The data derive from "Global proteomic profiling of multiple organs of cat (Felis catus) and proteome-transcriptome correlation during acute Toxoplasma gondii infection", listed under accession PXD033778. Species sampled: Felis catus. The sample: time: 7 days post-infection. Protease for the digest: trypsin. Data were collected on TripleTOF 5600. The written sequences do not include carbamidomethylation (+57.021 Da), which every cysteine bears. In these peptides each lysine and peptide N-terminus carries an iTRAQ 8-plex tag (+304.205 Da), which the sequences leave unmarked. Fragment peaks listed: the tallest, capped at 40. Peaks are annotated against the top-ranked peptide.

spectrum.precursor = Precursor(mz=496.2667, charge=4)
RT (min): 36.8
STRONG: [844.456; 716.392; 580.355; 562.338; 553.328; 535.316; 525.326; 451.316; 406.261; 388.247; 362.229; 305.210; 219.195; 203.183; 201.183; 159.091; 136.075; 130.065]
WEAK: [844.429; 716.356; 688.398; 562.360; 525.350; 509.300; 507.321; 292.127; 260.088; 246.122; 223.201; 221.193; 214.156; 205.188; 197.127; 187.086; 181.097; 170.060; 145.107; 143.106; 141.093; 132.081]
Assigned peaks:
y1: 451.316
y2: 580.355
b1: 406.261
b2: 553.328
b3: 716.392
b4: 844.456
y2-18: 562.360
b2-18: 535.316
a2: 525.326
a3: 688.398
GDS internal: 260.088
YQ internal: 292.127
immonium Y: 136.075
immonium W: 159.091
cleaved tag: 305.210
Proposed sequence: TFYQIGDSWEK
Posterior probability: 0.99
PTMs: only the fixed ones
Chemical formula: C78[13C]14H136N20[15N]2O26
Calculated mass: 1981.0407 Da
Backbone bonds with an ion: 6 of 10
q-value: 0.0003
Protein match: Fibronectin (FN1, A0ABI7ZUC0)
Protein's organism: Felis catus
Measured neutral mass: 1981.038 Da
Order not fixed by the main ion series: I5-W9